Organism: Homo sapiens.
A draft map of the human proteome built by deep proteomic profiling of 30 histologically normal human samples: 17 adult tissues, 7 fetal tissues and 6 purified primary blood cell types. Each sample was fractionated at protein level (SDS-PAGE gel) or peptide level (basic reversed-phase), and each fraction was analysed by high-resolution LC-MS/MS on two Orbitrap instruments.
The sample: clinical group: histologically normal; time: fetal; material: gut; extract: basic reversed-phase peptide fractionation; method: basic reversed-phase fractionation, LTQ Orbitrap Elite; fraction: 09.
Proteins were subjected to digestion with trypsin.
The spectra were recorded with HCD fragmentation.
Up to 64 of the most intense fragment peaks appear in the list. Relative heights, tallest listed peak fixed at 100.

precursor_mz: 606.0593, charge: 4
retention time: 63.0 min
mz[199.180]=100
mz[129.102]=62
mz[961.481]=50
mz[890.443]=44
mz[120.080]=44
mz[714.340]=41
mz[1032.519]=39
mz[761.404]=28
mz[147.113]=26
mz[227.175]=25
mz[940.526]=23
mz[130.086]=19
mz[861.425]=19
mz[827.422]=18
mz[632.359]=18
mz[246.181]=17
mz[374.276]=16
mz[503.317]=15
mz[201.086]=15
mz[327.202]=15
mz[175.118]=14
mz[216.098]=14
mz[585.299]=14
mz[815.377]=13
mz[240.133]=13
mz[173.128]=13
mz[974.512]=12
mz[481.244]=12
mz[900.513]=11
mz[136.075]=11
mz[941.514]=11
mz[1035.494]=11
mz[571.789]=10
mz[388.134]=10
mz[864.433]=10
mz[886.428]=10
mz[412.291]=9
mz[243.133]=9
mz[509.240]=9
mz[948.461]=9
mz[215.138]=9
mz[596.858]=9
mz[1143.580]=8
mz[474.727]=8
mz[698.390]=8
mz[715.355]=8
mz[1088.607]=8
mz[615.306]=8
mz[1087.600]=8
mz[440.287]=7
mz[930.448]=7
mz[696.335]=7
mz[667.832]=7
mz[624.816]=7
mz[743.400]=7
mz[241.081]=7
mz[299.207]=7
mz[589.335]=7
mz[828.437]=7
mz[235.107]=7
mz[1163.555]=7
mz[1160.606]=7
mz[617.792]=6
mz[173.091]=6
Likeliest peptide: LLEDRLAEFSSQAAEEEEKVK, 99%
Modified residues: none
Formula: C104H169N27O39
Monoisotopic mass: 2420.2071 Da
Error: +0.4 ppm
Explained intensity: 59%
Source protein: Myosin-14 (MYH14, Q7Z406)
Residues: 1020-1040
Protein's organism: Homo sapiens
Measured neutral mass: 2420.208 Da
Fragment annotation:
mz[199.180]=100 [a2]
mz[129.102]=62 [y1-18]
mz[961.481]=50 [y8]
mz[890.443]=44 [y7]
mz[120.080]=44 [imm(F)]
mz[714.340]=41 [none]
mz[1032.519]=39 [y9]
mz[761.404]=28 [y6]
mz[147.113]=26 [y1]
mz[227.175]=25 [b2]
mz[940.526]=23 [none]
mz[130.086]=19 [y1-17]
mz[861.425]=19 [none]
mz[827.422]=18 [none]
mz[632.359]=18 [y5]
mz[246.181]=17 [y2]
mz[374.276]=16 [y3]
mz[503.317]=15 [y4]
mz[201.086]=15 [AE internal]
mz[327.202]=15 [none]
mz[175.118]=14 [none]
mz[216.098]=14 [SQ internal]
mz[585.299]=14 [none]
mz[815.377]=13 [none]
mz[240.133]=13 [none]
mz[173.128]=13 [none]
mz[974.512]=12 [none]
mz[481.244]=12 [y8^2]
mz[900.513]=11 [none]
mz[136.075]=11 [none]
mz[941.514]=11 [none]
mz[1035.494]=11 [none]
mz[571.789]=10 [y10-18^2]
mz[388.134]=10 [EEE internal]
mz[864.433]=10 [none]
mz[886.428]=10 [b16-18^2]
mz[412.291]=9 [none]
mz[243.133]=9 [LE internal]
mz[509.240]=9 [none]
mz[948.461]=9 [none]
mz[215.138]=9 [LE-28 internal]
mz[596.858]=9 [none]
mz[1143.580]=8 [none]
mz[474.727]=8 [none]
mz[698.390]=8 [none]
mz[715.355]=8 [none]
mz[1088.607]=8 [none]
mz[615.306]=8 [y11-18^2]
mz[1087.600]=8 [none]
mz[440.287]=7 [none]
mz[930.448]=7 [none]
mz[696.335]=7 [none]
mz[667.832]=7 [none]
mz[624.816]=7 [none]
mz[743.400]=7 [none]
mz[241.081]=7 [none]
mz[299.207]=7 [none]
mz[589.335]=7 [none]
mz[828.437]=7 [none]
mz[235.107]=7 [FS internal]
mz[1163.555]=7 [none]
mz[1160.606]=7 [none]
mz[617.792]=6 [none]
mz[173.091]=6 [AE-28 internal]